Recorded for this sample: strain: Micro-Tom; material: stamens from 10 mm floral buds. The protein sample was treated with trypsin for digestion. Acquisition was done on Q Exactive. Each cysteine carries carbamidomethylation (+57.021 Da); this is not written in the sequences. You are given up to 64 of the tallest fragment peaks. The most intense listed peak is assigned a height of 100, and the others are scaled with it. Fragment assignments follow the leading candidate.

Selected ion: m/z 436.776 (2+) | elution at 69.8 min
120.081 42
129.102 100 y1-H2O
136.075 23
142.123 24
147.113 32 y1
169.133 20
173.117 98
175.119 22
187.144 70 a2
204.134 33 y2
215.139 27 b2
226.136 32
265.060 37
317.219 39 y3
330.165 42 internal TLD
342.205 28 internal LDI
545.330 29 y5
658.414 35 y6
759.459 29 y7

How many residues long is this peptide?
The peptide is 8 residues long.

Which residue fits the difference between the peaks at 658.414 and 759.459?
A residue mass of 101.048, that of threonine (T), matches the observed gap of 101.045.

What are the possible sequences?
LTLDIIGK (0.99)

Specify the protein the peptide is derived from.
Cytochrome P450-type monooxygenase 97A29 (CYP97A29, D2CV80), residues 251 to 258.

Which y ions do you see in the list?
y1, y2, y3, y5, y6 and y7.